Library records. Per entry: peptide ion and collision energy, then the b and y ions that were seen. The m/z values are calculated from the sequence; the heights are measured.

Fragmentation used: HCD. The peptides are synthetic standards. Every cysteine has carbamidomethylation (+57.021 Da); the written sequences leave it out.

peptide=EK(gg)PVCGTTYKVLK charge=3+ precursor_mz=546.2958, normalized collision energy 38
147.113	999	y_1
260.197	689	y_2
359.265	380	y_3
372.188	569	b_2
376.239	110	y_6++
426.763	70	y_7++
469.241	70	b_3
487.360	480	y_4
535.289	380	y_9++
568.309	120	b_4
584.823	140	y_10++
633.350	509	y_11++
650.424	360	y_5
751.471	539	y_6
785.361	60	b_6
852.519	180	y_7
909.540	559	y_8
1069.571	769	y_9
1168.639	160	y_10

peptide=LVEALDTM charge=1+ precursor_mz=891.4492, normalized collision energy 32
150.058	90	y_1
213.160	999	b_2
251.106	260	y_2
342.202	849	b_3
366.133	60	y_3
413.239	959	b_4
479.217	20	y_4
526.324	100	b_5
550.254	20	y_5
641.350	60	b_6
742.398	40	b_7

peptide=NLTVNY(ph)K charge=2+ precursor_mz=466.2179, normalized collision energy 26
147.113	20	y_1
228.134	200	b_2
329.182	40	b_3
352.654	10	y_5++
390.142	60	y_2
409.196	30	y_6++
504.185	240	y_3
603.254	310	y_4
704.302	999	y_5
817.386	50	y_6

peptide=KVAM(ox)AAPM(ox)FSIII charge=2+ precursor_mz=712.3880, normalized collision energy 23
245.186	862	y_2
358.270	39	y_3
416.706	59	b_8++
446.243	39	b_4
490.241	235	b_9++
517.280	59	b_5
533.757	627	b_10++
588.317	392	b_6
590.299	999	b_11++
646.841	881	b_12++
832.406	59	b_8
836.459	118	y_7
979.474	59	b_9
1066.506	157	b_10
1179.590	646	b_11
1292.674	20	b_12

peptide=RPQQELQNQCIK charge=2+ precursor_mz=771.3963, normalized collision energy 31
147.113	460	y_1
254.161	180	b_2
260.197	410	y_2
376.706	40	b_6++
382.220	110	b_3
420.228	539	y_3
440.735	100	b_7++
497.757	270	b_8++
510.278	90	b_4
548.286	180	y_4
561.786	659	b_9++
639.321	400	b_5
641.802	559	b_10++
662.329	230	y_5
693.346	70	y_11++
698.344	70	b_11++
752.405	529	b_6
790.388	90	y_6
880.464	999	b_7
903.472	100	y_7
994.506	589	b_8
1032.514	30	y_8
1122.565	629	b_9
1160.573	20	y_9
1282.596	420	b_10
1288.631	30	y_10
1385.684	90	y_11
1395.680	240	b_11

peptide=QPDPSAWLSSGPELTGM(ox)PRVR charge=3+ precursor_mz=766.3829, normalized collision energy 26
175.119	86	y_1
226.119	57	b_2
341.146	57	b_3
473.269	29	y_8++
586.316	57	y_10++
614.827	114	y_11++
658.343	143	y_12++
701.859	628	y_13++
758.401	999	y_14++
851.441	942	y_15++
886.959	371	y_16++
895.431	29	b_8
930.475	143	y_17++
979.002	285	y_18++
1036.515	114	y_19++
1085.042	29	y_20++

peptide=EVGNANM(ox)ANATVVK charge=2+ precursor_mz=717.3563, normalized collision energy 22
147.113	500	y_1
229.118	160	b_2
246.181	999	y_2
345.250	340	y_3
400.183	80	b_4
446.297	310	y_4
471.220	190	b_5
482.250	40	y_9++
517.334	200	y_5
517.769	50	y_10++
574.790	200	y_11++
585.263	30	b_6
603.301	909	y_12++
631.377	310	y_6
652.835	110	y_13++
702.414	450	y_7
732.298	30	b_7
803.335	40	b_8
849.450	320	y_8
963.493	749	y_9
988.415	40	b_10
1034.530	370	y_10
1089.463	30	b_11
1148.573	90	y_11
1188.531	220	b_12
1205.594	320	y_12
1287.600	120	b_13